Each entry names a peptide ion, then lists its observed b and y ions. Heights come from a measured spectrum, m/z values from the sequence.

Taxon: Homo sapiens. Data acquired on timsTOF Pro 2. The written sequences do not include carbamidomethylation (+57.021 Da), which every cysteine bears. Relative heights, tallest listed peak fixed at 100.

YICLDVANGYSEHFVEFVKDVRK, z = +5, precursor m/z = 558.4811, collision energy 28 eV
323.206 87 y5^2
402.282 56 y3
437.185 100 b3
446.274 59 y7^2
550.269 30 b4
560.330 22 y9^2
645.404 27 y5
665.296 16 b5
764.365 41 b6
810.431 62 y13^2
891.541 31 y7
891.962 35 y14^2
920.473 35 y15^2
1119.652 16 y9
1266.720 35 y10

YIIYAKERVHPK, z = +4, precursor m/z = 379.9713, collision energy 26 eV
244.166 40 y2
277.155 51 b2
447.269 96 y7^2
482.788 95 y8^2
553.302 40 b4
564.320 48 y9^2
620.862 46 y10^2
637.356 35 b10^2
765.437 100 y6
893.532 45 y7
964.569 34 y8
1127.632 39 y9

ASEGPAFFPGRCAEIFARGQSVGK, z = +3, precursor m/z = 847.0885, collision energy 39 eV
204.134 69 y2
288.119 57 b3
303.203 36 y3
390.235 69 y4
513.230 58 b6
531.806 78 y10^2
660.299 44 b7
731.416 41 y7
739.330 64 b14^2
802.453 49 y8
807.367 41 b8
866.949 49 y16^2
940.483 100 y17^2
949.521 56 y9
1011.486 37 b19^2
1014.018 45 y18^2
1049.536 41 y19^2
1075.516 52 b20^2
1098.063 74 y20^2
1126.573 86 y21^2
1168.566 32 b22^2
1191.095 56 y22^2
1197.076 67 b23^2

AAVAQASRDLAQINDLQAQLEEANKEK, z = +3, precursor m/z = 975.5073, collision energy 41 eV
313.187 68 b4
518.293 54 y4
589.330 77 y5
644.331 85 y11^2
755.416 38 b8
758.386 91 y13^2
762.892 75 b15^2
847.416 62 y7
918.982 91 b18^2
935.979 100 y16^2
960.500 74 y8
983.527 15 b10
1054.564 67 b11
1085.553 71 y19^2
1088.558 43 y9
1295.707 18 b13
1400.738 30 y12
1524.776 7 b15

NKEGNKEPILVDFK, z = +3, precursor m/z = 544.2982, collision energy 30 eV
243.145 31 b2
294.181 100 y2
372.188 30 b3
400.698 41 b7^2
409.208 33 y3
416.252 45 y7^2
429.209 19 b4
449.225 43 b8^2
508.277 34 y4
543.252 12 b5
544.821 67 y9^2
562.309 37 b10^2
621.361 24 y5
630.353 8 y11^2
669.357 49 b12^2
671.347 32 b6
694.875 71 y12^2
734.445 24 y6
758.922 42 y13^2
800.390 31 b7
831.497 47 y7
960.540 23 y8

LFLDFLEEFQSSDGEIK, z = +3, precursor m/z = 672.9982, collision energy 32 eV
374.244 98 b3
446.261 73 y4
489.271 79 b4
505.743 56 y9^2
561.288 55 y5
636.339 67 b5
648.320 100 y6
735.352 63 y7
749.423 46 b6
863.411 81 y8
878.466 31 b7
1007.508 75 b8
1010.479 53 y9
1139.521 62 y10
1154.577 20 b9
1268.564 33 y11

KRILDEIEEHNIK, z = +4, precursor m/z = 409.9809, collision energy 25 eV
374.240 91 y3
434.766 62 b7^2
499.287 64 b8^2
511.299 73 y4
563.772 90 y9^2
626.398 41 b5
640.341 54 y5
689.360 48 b11^2
755.441 22 b6
769.384 100 y6
882.468 65 y7
997.568 52 b8
1126.537 92 y9
1126.610 61 b9

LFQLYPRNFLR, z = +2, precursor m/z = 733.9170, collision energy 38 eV
389.218 67 b3
435.271 7 y3
502.302 43 b4
705.415 100 y5
802.468 54 y6
965.532 67 y7
1032.562 50 b8
1292.715 36 b10

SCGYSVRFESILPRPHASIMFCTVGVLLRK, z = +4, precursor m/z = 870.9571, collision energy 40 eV
303.214 79 y2
416.298 88 y3
443.298 88 y8^2
523.313 66 y9^2
529.382 70 y4
555.187 57 b5
628.450 55 y5
643.795 88 b11^2
662.367 92 y11^2
685.472 70 y6
700.337 67 b12^2
784.540 63 y7
885.588 32 y8
915.000 60 y16^2
1023.005 100 b18^2
1045.619 18 y9
1145.067 36 b20^2
1173.499 30 b10

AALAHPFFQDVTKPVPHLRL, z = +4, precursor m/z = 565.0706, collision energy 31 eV
256.166 46 b3
269.677 29 y4^2
288.203 25 y2
318.203 76 y5^2
401.287 20 y3
416.264 45 y7^2
464.262 22 b5
480.311 65 y8^2
492.259 31 b9^2
530.835 27 y9^2
538.346 57 y4
549.772 32 b10^2
561.314 24 b6
580.369 31 y10^2
599.306 25 b11^2
635.399 100 y5
637.883 22 y11^2
649.830 31 b12^2
701.912 34 y12^2
708.383 31 b7
734.467 33 y6
762.404 23 b14^2
775.446 3 y13^2
811.938 20 b15^2
831.520 94 y7
848.980 27 y14^2
855.451 21 b8
897.507 83 y15^2
959.615 31 y8
983.510 18 b9
985.536 21 b18^2
1001.555 26 y17^2
1060.663 22 y9
1098.537 16 b10
1159.731 13 y10
1197.605 19 b11
1274.758 16 y11
1298.653 10 b12

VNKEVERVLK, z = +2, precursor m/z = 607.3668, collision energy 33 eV
359.265 76 y3
471.256 44 b4
644.409 86 y5
743.477 73 y6
855.468 58 b7
872.520 100 y7
954.537 54 b8
1000.615 11 y8
1067.621 68 b9

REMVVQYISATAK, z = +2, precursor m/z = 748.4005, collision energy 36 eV
477.267 100 y5
516.260 69 b4
743.387 92 b6
881.473 74 y8
906.450 25 b7
1177.603 48 b10
1210.650 72 y11

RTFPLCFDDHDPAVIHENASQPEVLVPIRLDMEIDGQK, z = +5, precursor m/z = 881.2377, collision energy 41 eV
251.642 43 b4^2
332.193 36 y3
405.224 30 b3
447.220 22 y4
502.277 40 b4
615.361 9 b5
645.290 28 b10^2
702.804 39 b11^2
757.406 49 y13^2
775.392 43 b6
813.948 43 y14^2
836.383 35 b14^2
863.482 47 y15^2
892.925 73 b15^2
935.414 34 y8
976.530 100 y17^2
1025.976 40 b17^2
1037.487 35 b8
1040.559 40 y18^2
1084.075 5 y19^2
1119.594 24 y20^2
1152.514 23 b9
1176.615 40 y21^2
1226.061 35 b21^2
1241.136 29 y22^2
1388.643 37 b24^2

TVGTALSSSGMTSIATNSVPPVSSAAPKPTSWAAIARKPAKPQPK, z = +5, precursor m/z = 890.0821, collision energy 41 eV
430.230 33 b5
543.314 100 b6
630.346 78 b7
804.410 69 b9
992.472 84 b11
1093.519 60 b12
1180.551 84 b13
1341.266 66 y26^2